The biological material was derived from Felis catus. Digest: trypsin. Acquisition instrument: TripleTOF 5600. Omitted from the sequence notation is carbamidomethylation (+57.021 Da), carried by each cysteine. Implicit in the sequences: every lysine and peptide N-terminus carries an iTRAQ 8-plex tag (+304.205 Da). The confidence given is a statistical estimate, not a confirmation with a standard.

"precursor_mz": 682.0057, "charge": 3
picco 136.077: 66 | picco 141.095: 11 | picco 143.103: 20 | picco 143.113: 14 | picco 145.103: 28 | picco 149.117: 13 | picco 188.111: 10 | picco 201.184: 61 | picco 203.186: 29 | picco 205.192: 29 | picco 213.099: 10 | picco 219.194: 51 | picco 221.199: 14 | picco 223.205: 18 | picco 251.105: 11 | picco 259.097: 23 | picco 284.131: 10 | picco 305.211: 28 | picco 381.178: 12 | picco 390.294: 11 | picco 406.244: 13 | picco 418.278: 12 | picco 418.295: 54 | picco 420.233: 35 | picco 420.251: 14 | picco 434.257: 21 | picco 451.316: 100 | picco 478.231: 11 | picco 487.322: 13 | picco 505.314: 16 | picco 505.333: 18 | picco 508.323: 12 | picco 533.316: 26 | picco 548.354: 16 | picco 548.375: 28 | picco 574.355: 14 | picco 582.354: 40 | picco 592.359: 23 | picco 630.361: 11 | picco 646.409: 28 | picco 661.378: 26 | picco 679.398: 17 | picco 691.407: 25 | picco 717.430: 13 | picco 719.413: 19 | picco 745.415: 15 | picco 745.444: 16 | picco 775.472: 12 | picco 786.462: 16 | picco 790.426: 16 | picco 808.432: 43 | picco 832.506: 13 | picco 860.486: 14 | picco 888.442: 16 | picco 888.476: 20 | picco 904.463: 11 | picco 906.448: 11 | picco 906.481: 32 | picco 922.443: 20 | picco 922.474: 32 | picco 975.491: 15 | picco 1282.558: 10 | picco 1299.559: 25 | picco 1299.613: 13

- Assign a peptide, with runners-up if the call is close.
  #1 LSSSENFDDYMK, near certain

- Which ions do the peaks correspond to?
  451.316: y1, 136.077: Y immonium, 418.295: b1, 808.432: b5, 582.354: y2, 922.474: b6, 305.211: tag ion, 661.378: b4-H2O, 592.359: b3, 505.333: b2, 679.398: b4, 790.426: b5-H2O, 975.491: y5, 745.415: y3, 574.355: b3-H2O, 487.322: b2-H2O, 1299.613: b9, 904.463: b6-H2O, 390.294: a1, 1282.558: b9-NH3

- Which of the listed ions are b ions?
  b1, b2, b3, b4, b5, b6 and b9.

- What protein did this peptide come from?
  Cytosolic fatty-acid binding proteins domain-containing protein (FABP4, A0ABI7W7X0), residues 11 to 22.